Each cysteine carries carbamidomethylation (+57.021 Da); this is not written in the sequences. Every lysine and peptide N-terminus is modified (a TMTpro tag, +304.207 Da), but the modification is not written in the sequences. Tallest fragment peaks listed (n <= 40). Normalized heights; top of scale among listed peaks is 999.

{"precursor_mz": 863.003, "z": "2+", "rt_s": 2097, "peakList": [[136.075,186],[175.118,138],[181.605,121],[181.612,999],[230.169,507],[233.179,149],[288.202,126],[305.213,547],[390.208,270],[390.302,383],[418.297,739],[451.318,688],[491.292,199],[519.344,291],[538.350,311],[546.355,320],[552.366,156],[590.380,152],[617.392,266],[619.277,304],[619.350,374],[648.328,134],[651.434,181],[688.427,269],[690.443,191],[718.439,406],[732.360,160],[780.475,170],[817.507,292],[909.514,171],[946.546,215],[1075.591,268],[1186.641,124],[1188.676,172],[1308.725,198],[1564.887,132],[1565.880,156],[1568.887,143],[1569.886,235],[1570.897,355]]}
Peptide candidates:
1) INEAVNDLTK: 90%
Modifications: only the fixed ones; Chemical formula: C63[13C]14H131N15[15N]4O24; Calculated monoisotopic mass: 1723.9965 Da; Matched intensity: 24%; Cleavages seen: 4 of 9; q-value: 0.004; From protein: Tetratricopeptide repeat protein 13 (TTC13, Q8NBP0); Location: 232-241; Measured neutral mass: 1723.991 Da
Peaks accounted for: 305.213 -> cleaved tag | 390.302 -> a1 | 418.297 -> b1 | 451.318 -> y1 | 552.366 -> y2 | 780.475 -> y4

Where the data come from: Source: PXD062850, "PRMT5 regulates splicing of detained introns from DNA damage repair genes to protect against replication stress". Organism of origin: Homo sapiens. Experimental condition: material: Merkel cell carcinoma cells. The protein sample was treated with trypsin for digestion. Acquisition: HCD on Orbitrap Eclipse.